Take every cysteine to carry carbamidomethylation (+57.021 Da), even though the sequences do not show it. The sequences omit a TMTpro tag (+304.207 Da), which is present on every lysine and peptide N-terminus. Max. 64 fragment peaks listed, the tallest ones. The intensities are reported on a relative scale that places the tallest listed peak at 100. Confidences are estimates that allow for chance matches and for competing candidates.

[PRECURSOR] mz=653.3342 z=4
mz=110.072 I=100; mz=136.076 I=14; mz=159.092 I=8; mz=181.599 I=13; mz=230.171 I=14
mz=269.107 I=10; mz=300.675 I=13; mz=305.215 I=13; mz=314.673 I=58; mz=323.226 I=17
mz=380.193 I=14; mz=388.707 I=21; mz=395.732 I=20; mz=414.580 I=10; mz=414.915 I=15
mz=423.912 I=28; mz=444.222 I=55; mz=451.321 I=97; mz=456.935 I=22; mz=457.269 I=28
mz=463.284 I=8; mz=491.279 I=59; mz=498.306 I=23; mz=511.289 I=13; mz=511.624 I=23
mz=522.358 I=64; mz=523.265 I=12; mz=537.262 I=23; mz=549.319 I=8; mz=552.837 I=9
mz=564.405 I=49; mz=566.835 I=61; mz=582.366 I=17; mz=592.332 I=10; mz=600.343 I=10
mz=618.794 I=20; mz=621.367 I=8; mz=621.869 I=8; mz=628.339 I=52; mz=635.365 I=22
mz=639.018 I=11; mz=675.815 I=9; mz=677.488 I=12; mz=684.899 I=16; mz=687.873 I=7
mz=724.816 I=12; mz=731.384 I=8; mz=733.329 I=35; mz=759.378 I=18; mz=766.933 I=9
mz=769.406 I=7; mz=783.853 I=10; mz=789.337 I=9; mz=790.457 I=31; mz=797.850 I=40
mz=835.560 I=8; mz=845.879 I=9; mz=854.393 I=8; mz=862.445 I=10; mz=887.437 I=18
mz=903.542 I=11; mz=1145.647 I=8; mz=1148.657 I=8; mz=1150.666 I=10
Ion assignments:
ion	m/z
y1	451.32
y2	522.36
y4	790.46
y4++	395.73
y5	903.54
y9++	687.87
y10++	769.41
y11++	862.45
b2	491.28
b3	628.34
b3++	314.67
b4	759.38
b4++	380.19
b5	887.44
b5++	444.22
b6++	537.26
b7++	618.79
b8++	675.82
b9++	733.33
b10++	797.85
b11++	854.39
b9-NH3++	724.82
b10-NH3++	789.34
b11-NH3++	845.88
a2	463.28
a3	600.34
a4	731.38
internal HM	269.11
imm. H	110.07
imm. Y	136.08
imm. W	159.09
intact tag	305.22
Proposed peptide: GEHMQWYNDELLHMAK [0.99]
Molecular formula: C104[13C]14H178N26[15N]4O32S2
Mass error: +2.3 ppm
Bond coverage: 13 of 15
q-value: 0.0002
Protein match: ER degradation-enhancing alpha-mannosidase-like protein 3 (Edem3, Q2HXL6)
Order taken from the database: G1-E2, H13-M14

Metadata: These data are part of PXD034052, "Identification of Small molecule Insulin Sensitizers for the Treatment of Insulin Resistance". Sampled organism(s): Mus musculus. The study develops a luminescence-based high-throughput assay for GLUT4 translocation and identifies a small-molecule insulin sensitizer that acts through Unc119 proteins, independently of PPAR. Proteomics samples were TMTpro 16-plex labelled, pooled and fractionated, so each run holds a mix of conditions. Recorded for this sample: multiplex: pooled TMTpro-16plex channels of mixed experimental conditions. The digesting enzyme was trypsin. MS2 spectra: HCD, acquired on Orbitrap Eclipse.